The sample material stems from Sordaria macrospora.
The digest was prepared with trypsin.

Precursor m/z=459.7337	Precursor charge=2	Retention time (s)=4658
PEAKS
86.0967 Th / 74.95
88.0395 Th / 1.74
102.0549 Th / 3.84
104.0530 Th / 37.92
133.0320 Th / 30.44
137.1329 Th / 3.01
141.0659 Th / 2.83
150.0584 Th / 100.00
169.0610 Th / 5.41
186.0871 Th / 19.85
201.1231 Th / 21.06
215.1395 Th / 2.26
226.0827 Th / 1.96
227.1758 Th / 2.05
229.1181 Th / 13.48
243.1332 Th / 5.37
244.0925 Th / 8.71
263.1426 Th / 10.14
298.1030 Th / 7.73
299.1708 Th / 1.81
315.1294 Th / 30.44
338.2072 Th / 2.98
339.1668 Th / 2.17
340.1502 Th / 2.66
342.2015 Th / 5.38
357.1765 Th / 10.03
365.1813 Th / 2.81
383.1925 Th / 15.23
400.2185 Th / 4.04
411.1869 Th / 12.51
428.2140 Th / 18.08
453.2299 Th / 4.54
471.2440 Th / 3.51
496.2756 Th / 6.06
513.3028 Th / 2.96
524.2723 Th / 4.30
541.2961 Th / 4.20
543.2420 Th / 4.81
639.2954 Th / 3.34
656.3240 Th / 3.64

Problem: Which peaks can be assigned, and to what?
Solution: y1 150.0584, y2 263.1426, b2 186.0871, b3 315.1294, b4 428.2140, b5 541.2961, b6 656.3240, b2-NH3 169.0610, b3-NH3 298.1030, b4-NH3 411.1869, b5-NH3 524.2723, b6-NH3 639.2954, a4 400.2185, a5 513.3028, int LD-CO 201.1231, int EL-CO 215.1395, int NE-H2O 226.0827, int LL 227.1758, int LD 229.1181, int EL 243.1332, int NE 244.0925, int NEL-H2O 339.1668, int LLD 342.2015, int NEL 357.1765, int ELLD 471.2440, Imm-L/I 86.0967, Imm-D 88.0395, Imm-E 102.0549, Imm-M 104.0530

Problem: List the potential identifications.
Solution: ANELLDIM, probability 0.99

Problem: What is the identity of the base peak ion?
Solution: m/z 150.0584 is labelled y1, which refers to the last residue (M), charge 1+.

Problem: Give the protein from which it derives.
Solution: S-adenosyl-L-methionine-dependent methyltransferase (SMACR_09155, A0A8S8ZG61), residues 106 to 113; the same sequence is also encoded elsewhere (other genes: 1).